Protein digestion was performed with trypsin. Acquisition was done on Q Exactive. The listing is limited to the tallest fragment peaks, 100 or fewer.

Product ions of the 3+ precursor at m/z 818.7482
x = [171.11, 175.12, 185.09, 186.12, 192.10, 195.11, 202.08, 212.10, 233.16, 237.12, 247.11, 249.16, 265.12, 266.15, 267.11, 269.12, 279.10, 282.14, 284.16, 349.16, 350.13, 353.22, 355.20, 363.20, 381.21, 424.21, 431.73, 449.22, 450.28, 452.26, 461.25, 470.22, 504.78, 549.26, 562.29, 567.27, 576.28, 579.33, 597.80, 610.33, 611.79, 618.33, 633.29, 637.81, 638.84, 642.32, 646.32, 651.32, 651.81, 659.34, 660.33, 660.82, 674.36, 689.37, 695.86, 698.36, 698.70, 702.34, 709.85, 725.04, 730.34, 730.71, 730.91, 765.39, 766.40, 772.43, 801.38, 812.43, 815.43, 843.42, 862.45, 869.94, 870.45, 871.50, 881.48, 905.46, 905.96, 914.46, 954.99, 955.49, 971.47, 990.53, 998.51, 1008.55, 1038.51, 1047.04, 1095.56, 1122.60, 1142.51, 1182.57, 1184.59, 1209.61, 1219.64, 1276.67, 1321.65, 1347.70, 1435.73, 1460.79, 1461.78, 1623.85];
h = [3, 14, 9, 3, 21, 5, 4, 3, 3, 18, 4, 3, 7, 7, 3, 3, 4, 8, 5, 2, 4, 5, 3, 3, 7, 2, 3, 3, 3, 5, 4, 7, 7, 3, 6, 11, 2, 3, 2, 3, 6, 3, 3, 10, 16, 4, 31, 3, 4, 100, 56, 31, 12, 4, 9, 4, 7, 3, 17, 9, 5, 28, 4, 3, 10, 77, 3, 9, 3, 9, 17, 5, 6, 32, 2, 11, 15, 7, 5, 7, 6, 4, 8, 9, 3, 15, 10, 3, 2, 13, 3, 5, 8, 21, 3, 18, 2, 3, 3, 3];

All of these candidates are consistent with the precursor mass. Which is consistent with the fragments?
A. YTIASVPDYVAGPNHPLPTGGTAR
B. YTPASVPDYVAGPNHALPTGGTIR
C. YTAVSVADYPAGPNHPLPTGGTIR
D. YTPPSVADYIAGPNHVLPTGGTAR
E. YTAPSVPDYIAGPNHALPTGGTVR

YTPPSVADYIAGPNHVLPTGGTAR, option D. Matches (b and y ions) = 7 for A, 9 for B, 3 for C, 25 for D and 18 for E.

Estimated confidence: firm
Peak identities: 175.12: y1, 461.25: y5, 562.29: y6, 659.34: y7, 772.43: y8, 871.50: y9, 1008.55: y10, 504.78: y10^2, 1122.60: y11, 1219.64: y12, 610.33: y12^2, 1276.67: y13, 638.84: y13^2, 1347.70: y14, 674.36: y14^2, 1460.79: y15, 1623.85: y16, 812.43: y16^2, 869.94: y17^2, 905.46: y18^2, 954.99: y19^2, 998.51: y20^2, 1047.04: y21^2, 698.36: y21^3, 1095.56: y22^2, 730.71: y22^3, 265.12: b2, 642.32: y7-17, 247.11: b2-18, 237.12: a2, 171.11: VA internal, 185.09: PS internal, 195.11: PP internal, 212.10: PN internal, 266.15: PSV-18 internal, 269.12: GPN internal, 279.10: DY internal, 282.14: PPS internal, 284.16: PSV internal, 349.16: PNH internal, 350.13: ADY internal, 355.20: PSVA internal, 381.21: PPSV internal, 470.22: PSVAD internal, 567.27: PPSVAD internal, 633.29: PSVADY internal, 698.70: y21^3+i, 870.45: y17^2+i, 905.96: y18^2+i, 955.49: y19^2+i, 1461.78: y15+i
Probably co-isolated: GASNM(+15.99)FLYDSSAETGKPLTTHQWYDGTQKPWEFKR, 5+, precursor 819.39. Ions: 450.28: y3, 579.33: y4, 765.39: y5, 862.45: y6